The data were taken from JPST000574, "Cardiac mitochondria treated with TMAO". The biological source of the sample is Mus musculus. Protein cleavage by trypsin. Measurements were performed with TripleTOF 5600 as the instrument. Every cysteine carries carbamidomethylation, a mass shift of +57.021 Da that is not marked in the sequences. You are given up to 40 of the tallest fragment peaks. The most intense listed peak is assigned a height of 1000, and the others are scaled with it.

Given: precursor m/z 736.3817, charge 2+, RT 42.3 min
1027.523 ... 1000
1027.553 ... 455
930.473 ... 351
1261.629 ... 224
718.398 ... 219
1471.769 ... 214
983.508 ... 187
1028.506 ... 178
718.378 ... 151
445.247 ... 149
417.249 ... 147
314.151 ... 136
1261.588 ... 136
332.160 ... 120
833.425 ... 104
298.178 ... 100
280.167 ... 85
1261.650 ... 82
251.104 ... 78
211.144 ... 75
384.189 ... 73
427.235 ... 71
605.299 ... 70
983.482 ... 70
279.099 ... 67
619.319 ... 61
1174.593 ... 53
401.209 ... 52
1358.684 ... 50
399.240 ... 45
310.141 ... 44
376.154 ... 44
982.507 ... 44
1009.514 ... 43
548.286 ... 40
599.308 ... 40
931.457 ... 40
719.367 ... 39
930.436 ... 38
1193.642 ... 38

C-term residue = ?
It is arginine (R).

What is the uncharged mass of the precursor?
M = (m/z − 1.00728) × 2 = 1470.749 Da.

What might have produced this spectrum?
IPSFPPDLGFPER
Posterior probability: 99%

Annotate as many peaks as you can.
y3 401.209; y4 548.286; y5 605.299; y6 718.398; y7 833.425; y8 930.473; y9 1027.523; y10 1174.593; y11 1261.629; y12 1358.684; b2 211.144; b3 298.178; b4 445.247; y3-NH3 384.189; y9-H2O 1009.514; b3-H2O 280.167; b4-H2O 427.235; a4 417.249; precursor 1471.769; PPD internal 310.141; PSF-H2O internal 314.151; PSF internal 332.160

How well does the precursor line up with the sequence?
That is an error of -1.3 ppm, since the calculated m/z is 736.3826.

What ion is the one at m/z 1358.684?
m/z 1358.684 corresponds to y12, i.e. the last 12 residues (PSFPPDLGFPER), charge 1+.